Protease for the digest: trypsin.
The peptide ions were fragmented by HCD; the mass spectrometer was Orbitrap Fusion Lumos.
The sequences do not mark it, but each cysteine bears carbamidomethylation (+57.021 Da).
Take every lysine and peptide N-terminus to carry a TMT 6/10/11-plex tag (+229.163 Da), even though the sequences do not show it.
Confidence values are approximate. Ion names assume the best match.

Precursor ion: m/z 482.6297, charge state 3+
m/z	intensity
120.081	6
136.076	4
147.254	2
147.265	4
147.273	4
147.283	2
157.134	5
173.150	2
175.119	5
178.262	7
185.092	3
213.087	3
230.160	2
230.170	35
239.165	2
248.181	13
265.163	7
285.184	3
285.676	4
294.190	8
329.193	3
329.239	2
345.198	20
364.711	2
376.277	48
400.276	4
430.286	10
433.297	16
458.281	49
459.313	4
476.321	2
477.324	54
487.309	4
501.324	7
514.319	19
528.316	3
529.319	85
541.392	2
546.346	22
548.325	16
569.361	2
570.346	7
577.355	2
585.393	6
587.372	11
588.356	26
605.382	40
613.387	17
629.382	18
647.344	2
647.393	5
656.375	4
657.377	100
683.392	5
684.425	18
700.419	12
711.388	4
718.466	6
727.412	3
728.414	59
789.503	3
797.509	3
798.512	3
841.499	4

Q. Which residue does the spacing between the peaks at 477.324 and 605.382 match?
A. Gap 128.058: glutamine (Q), residue mass 128.059.

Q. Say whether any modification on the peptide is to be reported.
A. No.

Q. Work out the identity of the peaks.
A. {"y1+": 376.277, "y2+": 477.324, "y2++": 239.165, "y3+": 605.382, "y4+": 718.466, "y5+": 789.503, "b1+": 345.198, "b2+": 458.281, "b3+": 529.319, "b4+": 657.377, "b5+": 728.414, "b6+": 841.499, "y2-H2O+": 459.313, "y2-H2O++": 230.160, "y3-H2O+": 587.372, "y3-NH3+": 588.356, "y3-H2O++": 294.190, "b5-NH3+": 711.388, "a2+": 430.286, "a3+": 501.324, "a4+": 629.382, "a5+": 700.419, "intact tag": 230.170}

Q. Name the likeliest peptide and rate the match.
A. DLAQALQTK
Conf.: very strong
Runners-up: nothing close

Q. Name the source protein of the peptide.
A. Fatty acid synthase (Fasn, G3GXD7), residues 1144 to 1152; number of other genes with the same peptide: 1.